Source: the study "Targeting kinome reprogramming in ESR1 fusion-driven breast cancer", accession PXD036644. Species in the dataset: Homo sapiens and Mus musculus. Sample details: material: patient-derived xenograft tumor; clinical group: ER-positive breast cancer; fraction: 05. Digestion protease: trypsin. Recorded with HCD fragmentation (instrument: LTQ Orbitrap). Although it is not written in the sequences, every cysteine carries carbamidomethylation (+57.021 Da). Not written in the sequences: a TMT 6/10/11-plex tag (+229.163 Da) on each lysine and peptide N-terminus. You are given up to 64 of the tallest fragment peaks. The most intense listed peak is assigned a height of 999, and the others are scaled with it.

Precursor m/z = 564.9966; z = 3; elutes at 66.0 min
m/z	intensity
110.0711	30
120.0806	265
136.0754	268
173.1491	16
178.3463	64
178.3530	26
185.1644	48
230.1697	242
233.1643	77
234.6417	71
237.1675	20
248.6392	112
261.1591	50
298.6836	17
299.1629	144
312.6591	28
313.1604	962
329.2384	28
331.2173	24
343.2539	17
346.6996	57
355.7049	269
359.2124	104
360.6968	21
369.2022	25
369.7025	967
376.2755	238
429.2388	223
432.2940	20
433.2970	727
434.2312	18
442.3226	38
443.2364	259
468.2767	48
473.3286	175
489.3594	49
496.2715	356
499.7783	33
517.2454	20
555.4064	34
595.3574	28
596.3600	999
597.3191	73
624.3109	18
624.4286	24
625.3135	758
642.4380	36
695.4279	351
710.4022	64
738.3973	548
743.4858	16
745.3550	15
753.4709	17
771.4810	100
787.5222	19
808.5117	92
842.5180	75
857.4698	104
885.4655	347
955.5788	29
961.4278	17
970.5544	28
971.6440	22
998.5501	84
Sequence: EHELFLVYGK
Match probability: 99%
Modified residues: only the fixed ones | Molecular formula: C75[13C]8H127N15[15N]2O20 | Neutral mass: 1691.968 Da | Peptide ends: one end was not made by the enzyme | Order taken from the database: none
Annotated peaks:
| m/z | ion |
|---|---|
| 376.2755 | y1 +K |
| 433.2970 | y2 +G |
| 596.3600 | y3 +Y |
| 298.6836 | y3(2+) |
| 695.4279 | y4 +V |
| 808.5117 | y5 +L |
| 955.5788 | y6 +F |
| 359.2124 | b1 +E |
| 496.2715 | b2 +H |
| 248.6392 | b2(2+) |
| 625.3135 | b3 +E |
| 313.1604 | b3(2+) |
| 738.3973 | b4 +L |
| 369.7025 | b4(2+) |
| 885.4655 | b5 +F |
| 443.2364 | b5(2+) |
| 998.5501 | b6 +L |
| 499.7783 | b6(2+) |
| 360.6968 | b4-H2O(2+) |
| 434.2312 | b5-H2O(2+) |
| 331.2173 | a1 |
| 468.2767 | a2 |
| 597.3191 | a3 |
| 710.4022 | a4 |
| 857.4698 | a5 |
| 970.5544 | a6 |
| 233.1643 | internal LF-CO |
| 261.1591 | internal LF |
| 110.0711 | imm. H |
| 120.0806 | imm. F |
| 136.0754 | imm. Y |
| 230.1697 | whole tag |